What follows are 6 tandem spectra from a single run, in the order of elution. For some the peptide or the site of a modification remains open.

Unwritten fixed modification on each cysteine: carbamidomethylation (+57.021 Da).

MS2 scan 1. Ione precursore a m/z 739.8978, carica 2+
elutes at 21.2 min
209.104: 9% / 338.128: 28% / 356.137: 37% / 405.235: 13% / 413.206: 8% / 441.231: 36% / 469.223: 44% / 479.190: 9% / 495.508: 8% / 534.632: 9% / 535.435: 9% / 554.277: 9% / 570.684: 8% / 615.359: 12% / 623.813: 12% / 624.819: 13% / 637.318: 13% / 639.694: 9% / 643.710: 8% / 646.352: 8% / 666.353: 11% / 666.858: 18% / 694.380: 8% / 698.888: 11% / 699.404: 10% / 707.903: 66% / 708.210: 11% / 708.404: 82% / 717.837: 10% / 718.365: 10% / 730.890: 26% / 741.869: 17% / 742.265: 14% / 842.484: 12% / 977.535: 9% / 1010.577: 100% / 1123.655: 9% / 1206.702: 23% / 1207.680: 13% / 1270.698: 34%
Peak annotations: 615.359 [y5], 842.484 [y7 +NL], 1010.577 [y9 +PA], 1123.655 [y10 +L], 1270.698 [y11 +M[Oxidation]], 209.104 [b2 +HA], 356.137 [b3 +M[Oxidation]], 469.223 [b4 +L], 637.318 [b6 +PA], 977.535 [b9 +NLI], 1206.702 [y11-CH4SO], 338.128 [b3-H2O], 441.231 [a4], 707.903 [parent-CH4SO²⁺], 730.890 [parent-H2O²⁺], 708.404 [parent-CH4SO²⁺ isotope]
ID: HAM[Oxidation]LPANLIQAQR, probability 0.99
Mods: oxidation on M3
Calculated mass: 1477.7824 Da
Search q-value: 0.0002

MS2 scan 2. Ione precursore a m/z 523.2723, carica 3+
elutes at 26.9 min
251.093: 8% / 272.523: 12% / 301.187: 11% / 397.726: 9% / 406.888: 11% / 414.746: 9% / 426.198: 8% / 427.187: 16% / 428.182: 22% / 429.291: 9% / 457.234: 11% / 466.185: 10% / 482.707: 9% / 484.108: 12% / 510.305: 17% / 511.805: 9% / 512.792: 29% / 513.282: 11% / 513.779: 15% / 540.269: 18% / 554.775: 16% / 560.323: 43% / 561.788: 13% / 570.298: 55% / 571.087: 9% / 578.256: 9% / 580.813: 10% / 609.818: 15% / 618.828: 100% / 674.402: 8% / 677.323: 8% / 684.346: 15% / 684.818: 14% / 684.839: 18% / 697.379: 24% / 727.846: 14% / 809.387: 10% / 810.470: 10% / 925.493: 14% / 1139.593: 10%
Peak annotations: 301.187 [y3 +GPK], 560.323 [y5 +MK], 697.379 [y6 +H], 810.470 [y7 +L], 925.493 [y8 +D], 512.792 [y9²⁺ +V], 1139.593 [y10 +D], 570.298 [y10²⁺], 618.828 [y11²⁺ +P], 684.346 [y12²⁺ +M], 561.788 [y10-NH3²⁺], 609.818 [y11-H2O²⁺], 540.269 [internal PDVDL], 677.323 [internal PDVDLH]
ID: ISMPDVDLHMKGPK, probability 0.99
Mods: none
Calculated mass: 1566.7898 Da
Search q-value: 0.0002

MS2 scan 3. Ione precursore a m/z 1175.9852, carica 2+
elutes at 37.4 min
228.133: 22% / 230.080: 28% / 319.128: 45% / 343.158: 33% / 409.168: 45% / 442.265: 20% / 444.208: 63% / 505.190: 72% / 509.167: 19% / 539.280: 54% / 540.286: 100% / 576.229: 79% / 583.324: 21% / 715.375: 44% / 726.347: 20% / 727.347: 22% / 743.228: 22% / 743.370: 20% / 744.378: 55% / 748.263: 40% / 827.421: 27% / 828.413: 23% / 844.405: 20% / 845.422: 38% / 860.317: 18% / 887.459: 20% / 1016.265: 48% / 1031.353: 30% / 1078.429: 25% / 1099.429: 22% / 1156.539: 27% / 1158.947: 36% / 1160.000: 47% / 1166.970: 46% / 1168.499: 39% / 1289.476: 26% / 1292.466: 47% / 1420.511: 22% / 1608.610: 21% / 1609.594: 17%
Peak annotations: 319.128 [y3 +GEN], 505.190 [y5 +GE], 576.229 [y6 +A], 748.263 [y8 +GD], 1420.511 [y14], 1608.610 [y16 +TS], 230.080 [b2 +DN], 343.158 [b3 +L], 444.208 [b4 +T], 743.370 [b6 +LW], 844.405 [b7 +T], 1031.353 [y11-H2O], 539.280 [b5-H2O], 726.347 [b6-NH3], 1156.539 [b10-H2O], 715.375 [a6], 1166.970 [parent-H2O²⁺], 228.133 [internal NL], 442.265 [internal NLTL]
ID: DNLTLWTSENQGDEGDAGEGEN, probability 0.90
Mods: none
Calculated mass: 2349.9469 Da
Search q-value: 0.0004
Source protein: 14-3-3 domain-containing protein (JEQ12_004667, A0A835ZWV0)
Species: Ovis aries

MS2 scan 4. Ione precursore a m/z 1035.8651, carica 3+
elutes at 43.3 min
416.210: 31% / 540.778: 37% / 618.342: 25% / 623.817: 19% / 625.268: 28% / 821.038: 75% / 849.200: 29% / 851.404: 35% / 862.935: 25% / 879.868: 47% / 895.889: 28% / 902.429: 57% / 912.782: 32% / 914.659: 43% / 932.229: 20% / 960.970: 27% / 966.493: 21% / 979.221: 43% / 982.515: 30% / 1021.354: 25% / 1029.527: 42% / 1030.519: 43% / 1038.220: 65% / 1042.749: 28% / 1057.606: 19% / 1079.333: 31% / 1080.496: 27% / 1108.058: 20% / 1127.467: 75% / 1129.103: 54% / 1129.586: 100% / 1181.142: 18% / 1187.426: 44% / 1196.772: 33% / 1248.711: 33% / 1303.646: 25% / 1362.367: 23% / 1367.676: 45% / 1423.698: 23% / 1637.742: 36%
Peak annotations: 1057.606 [y9], 1129.103 [y21²⁺], 1423.698 [b27²⁺], 416.210 [b8-H2O²⁺]
ID: YGKDATNVGDEGGFAPNILENKEALELLK, probability 0.60; or anything else, probability 0.40

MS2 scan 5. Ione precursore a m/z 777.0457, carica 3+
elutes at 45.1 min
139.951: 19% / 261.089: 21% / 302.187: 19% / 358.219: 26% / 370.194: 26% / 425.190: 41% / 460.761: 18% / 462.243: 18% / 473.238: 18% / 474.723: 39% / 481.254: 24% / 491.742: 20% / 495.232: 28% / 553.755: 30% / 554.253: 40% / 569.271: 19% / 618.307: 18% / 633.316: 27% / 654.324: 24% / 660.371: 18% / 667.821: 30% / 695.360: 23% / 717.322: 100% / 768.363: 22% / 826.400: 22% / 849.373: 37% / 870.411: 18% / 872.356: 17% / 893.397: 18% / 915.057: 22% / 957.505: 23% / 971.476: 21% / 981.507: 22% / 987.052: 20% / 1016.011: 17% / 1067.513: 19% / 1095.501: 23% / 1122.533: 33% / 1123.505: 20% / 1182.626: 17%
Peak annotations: 554.253 [y4], 717.322 [y5 +Y], 849.373 [b7], 425.190 [b7²⁺], 474.723 [b8²⁺ +V], 1095.501 [b9 +F], 633.316 [b11²⁺ +LG], 261.089 [b2-NH3], 667.821 [b12-H2O²⁺], 1067.513 [a9]
ID: NYQEAKDVFLGSFLYEYSR, probability 0.90
Mods: none
Calculated mass: 2328.1063 Da
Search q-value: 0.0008

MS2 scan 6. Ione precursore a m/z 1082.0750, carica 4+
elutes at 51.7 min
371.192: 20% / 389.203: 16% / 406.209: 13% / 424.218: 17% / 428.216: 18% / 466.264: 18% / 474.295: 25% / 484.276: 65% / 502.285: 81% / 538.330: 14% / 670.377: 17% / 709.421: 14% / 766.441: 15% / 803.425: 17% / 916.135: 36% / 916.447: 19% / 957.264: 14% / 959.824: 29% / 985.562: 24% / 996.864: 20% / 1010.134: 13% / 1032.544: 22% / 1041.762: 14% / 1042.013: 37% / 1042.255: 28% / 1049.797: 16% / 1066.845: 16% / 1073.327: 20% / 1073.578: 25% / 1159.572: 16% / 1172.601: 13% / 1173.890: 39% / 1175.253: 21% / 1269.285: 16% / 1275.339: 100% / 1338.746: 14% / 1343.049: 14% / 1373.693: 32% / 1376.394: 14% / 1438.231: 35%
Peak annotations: 1373.693 [y24²⁺], 916.135 [y24³⁺], 1275.339 [y34³⁺], 389.203 [b4], 502.285 [b5 +L], 1338.746 [b13], 670.377 [y6-NH3], 371.192 [b4-H2O], 484.276 [b5-H2O], 474.295 [a5], 428.216 [internal DAIQ]
ID: ISTSLPVLDLIDAIQPGSINYDLLKTENLNEEEKLNNAK, probability 0.60; or anything else, probability 0.40

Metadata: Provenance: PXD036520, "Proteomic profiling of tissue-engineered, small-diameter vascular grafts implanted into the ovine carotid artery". The sample was taken from Ovis aries. Enzyme: trypsin. Mass spectrometer: timsTOF Pro.